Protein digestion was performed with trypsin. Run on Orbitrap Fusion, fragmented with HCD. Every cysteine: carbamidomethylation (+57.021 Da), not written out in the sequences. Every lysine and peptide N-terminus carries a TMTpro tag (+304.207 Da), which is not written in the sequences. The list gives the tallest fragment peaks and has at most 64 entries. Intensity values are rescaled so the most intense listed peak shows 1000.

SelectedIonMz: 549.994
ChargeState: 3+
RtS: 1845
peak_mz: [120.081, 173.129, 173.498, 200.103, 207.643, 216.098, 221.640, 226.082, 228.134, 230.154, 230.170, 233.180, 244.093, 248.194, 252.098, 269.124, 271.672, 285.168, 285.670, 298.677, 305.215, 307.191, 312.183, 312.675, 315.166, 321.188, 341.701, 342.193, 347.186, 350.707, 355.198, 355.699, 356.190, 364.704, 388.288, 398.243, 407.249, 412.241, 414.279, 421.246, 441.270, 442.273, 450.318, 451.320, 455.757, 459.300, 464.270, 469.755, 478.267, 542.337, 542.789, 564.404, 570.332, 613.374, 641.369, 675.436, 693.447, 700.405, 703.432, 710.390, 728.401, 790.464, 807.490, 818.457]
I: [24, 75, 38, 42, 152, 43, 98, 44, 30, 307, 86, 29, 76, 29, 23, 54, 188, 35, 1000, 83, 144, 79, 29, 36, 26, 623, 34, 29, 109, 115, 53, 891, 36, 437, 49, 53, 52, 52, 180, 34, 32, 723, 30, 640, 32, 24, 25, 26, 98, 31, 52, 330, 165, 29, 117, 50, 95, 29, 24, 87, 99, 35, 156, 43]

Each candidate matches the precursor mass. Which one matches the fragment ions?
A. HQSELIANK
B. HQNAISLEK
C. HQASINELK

Answer: C, HQASINELK. Tally of matched b and y ions: 5 for A, 7 for B and 15 for C.

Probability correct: 0.99
Assigned peaks:
285.670 b2^2+
355.699 b4-H2O^2+
442.273 b1
451.320 y1
321.188 b3^2+
364.704 b4^2+
564.404 y2
414.279 a1
570.332 b2
807.490 y4
305.215 intact tag
641.369 b3
728.401 b4
221.640 b1^2+
478.267 b6^2+
693.447 y3
710.390 b4-H2O
244.093 int. NE
412.241 b5-H2O^2+
542.789 b7^2+
675.436 y3-H2O
226.082 int. NE-H2O
216.098 int. NE-CO
200.103 int. QA
356.190 b4-NH3^2+
312.675 b3-NH3^2+
790.464 y4-NH3
421.246 b5^2+
542.337 a2
228.134 int. IN
312.183 b3-H2O^2+
613.374 a3
700.405 a4
469.755 b6-NH3^2+
315.166 int. SIN